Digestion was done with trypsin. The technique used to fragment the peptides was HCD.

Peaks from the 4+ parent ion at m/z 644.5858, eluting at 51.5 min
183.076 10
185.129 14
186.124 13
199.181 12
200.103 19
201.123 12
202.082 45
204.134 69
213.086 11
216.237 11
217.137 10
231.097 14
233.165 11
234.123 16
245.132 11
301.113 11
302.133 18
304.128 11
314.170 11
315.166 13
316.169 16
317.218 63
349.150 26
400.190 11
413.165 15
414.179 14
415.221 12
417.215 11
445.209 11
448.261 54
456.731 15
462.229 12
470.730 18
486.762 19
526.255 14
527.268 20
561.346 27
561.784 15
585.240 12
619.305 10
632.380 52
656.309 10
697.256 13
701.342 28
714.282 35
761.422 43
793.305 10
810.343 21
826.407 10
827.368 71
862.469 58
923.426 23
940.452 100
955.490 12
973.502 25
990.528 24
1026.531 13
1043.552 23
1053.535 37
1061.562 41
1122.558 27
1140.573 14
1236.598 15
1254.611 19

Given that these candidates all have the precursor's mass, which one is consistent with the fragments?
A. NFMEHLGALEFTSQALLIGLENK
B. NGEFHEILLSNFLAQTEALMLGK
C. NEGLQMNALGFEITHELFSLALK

Best fit: B

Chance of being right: 99%
Identified fragments: 185.129: int. LA | 186.124: y(2)-H2O | 200.103: int. AQ | 201.123: int. LS | 202.082: int. SN | 204.134: y(2) | 213.086: int. TE-H2O | 217.137: int. LM-CO | 231.097: int. TE | 245.132: int. LM | 301.113: b(3) | 302.133: int. TEA | 314.170: int. EAL | 315.166: int. LSN | 316.169: int. ALM | 317.218: y(3) | 349.150: int. SNF | 414.179: int. EFH | 415.221: int. TEAL | 445.209: int. EALM | 448.261: y(4) | 470.730: b(8) 2+ | 486.762: y(9)-H2O 2+ | 527.268: b(9) 2+ | 561.346: y(5) | 561.784: b(10)-H2O 2+ | 585.240: b(5) | 632.380: y(6) | 697.256: b(6)-NH3 | 701.342: b(12) 2+ | 714.282: b(6) | 761.422: y(7) | 810.343: b(7)-NH3 | 827.368: b(7) | 862.469: y(8) | 923.426: b(8)-NH3 | 940.452: b(8) | 973.502: y(9)-NH3 | 990.528: y(9) | 1043.552: y(10)-H2O | 1053.535: b(9) | 1061.562: y(10) | 1122.558: b(10)-H2O | 1140.573: b(10) | 1236.598: b(11)-H2O | 1254.611: b(11)